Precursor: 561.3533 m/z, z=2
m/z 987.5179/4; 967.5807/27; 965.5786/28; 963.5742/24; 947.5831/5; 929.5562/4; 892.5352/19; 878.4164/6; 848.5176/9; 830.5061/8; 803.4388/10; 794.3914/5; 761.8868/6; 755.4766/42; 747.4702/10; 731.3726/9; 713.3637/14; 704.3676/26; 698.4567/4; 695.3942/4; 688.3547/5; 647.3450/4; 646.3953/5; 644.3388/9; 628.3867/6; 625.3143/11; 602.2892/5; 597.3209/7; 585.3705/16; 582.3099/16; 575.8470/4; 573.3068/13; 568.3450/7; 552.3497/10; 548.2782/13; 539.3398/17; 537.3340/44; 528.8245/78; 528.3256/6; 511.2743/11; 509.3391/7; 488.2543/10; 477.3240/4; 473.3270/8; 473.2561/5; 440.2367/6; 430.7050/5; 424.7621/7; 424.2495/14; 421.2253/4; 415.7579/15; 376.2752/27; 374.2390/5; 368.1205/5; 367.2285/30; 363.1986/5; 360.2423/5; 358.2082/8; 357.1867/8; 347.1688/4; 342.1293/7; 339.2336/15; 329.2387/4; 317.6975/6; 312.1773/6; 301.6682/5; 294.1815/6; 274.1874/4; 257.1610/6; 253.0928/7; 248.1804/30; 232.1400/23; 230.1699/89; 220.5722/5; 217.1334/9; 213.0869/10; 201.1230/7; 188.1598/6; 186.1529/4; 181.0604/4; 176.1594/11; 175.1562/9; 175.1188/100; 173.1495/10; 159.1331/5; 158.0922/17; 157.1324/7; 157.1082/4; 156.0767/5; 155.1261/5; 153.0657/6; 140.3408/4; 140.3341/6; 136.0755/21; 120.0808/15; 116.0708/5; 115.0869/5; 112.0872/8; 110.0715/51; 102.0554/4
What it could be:
1) [+229.1629]-HGLPLTVR | 99%
PTMs: a TMT 6/10/11-plex tag on the N-terminus | Error: +0.1 ppm | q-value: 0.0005 | Source protein: FAD-binding protein (DQK91_10490, A0A6P1ZFW2) | Precursor neutral mass: 1120.692 Da | Residues whose order the peaks leave open: none
Assigned peaks: immonium H (110.0715); immonium R-NH3 (112.0872); y1-H2O (157.1082); y1-NH3 (158.0922); y1 (175.1188); whole tag (230.1699); y2-NH3 (257.1610); y2 (274.1874); b4++ (317.6975); a1 (339.2336); y3-NH3 (358.2082); b1 (367.2285); b5++ (374.2390); b6-H2O++ (415.7579); b2 (424.2495); b6++ (424.7621); a3 (509.3391); b3 (537.3340); parent-H2O++ (552.3497); y5-NH3 (568.3450); y5 (585.3705); y6 (698.4567); b5 (747.4702); y7 (755.4766); b6-H2O (830.5061); b6 (848.5176); b7 (947.5831)

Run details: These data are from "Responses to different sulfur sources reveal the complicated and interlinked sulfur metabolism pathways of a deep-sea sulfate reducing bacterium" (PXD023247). Species: Oceanidesulfovibrio marinus. Sample conditions: run type: fraction series; strain: CS1; material: cells. Proteolysis: trypsin. For these measurements the instrument was Q Exactive Plus and fragmentation was done by HCD.